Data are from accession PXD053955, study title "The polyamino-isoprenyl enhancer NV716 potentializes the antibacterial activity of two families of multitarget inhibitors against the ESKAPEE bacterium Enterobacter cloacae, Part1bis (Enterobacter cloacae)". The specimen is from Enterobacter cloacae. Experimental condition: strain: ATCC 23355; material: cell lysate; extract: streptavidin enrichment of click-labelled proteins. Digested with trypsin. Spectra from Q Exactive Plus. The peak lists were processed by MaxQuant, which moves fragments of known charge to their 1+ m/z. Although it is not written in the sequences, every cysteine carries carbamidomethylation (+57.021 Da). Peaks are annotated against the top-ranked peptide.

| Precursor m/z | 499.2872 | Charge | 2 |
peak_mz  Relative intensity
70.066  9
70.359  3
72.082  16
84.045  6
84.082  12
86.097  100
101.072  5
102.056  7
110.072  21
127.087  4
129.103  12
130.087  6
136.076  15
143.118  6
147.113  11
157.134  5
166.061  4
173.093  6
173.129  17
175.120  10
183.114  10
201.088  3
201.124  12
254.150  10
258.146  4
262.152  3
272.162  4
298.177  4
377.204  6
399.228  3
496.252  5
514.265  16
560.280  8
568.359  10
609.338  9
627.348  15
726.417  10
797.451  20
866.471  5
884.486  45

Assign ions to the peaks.
86.097 → immonium L/I
884.486 → y8
110.072 → immonium H
797.451 → y7
173.129 → a2
514.265 → y4
72.082 → immonium V
627.348 → y5
129.103 → y1-H2O
84.082 → immonium K-NH3
201.124 → b2
147.113 → y1
183.114 → b2-H2O
254.150 → b3-H2O
726.417 → y6
609.338 → y5-H2O
102.056 → immonium E
377.204 → y3
84.045 → immonium E-H2O
130.087 → y1-NH3
496.252 → y4-H2O
866.471 → y8-H2O
258.146 → y2-H2O
272.162 → b3
399.228 → y7++

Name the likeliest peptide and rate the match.
ISAVIHTEK
Probability: 99%

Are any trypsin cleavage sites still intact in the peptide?
None were missed.

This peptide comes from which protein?
Exoribonuclease 2 (rnb, A0A7H8UG99), residues 60 to 68.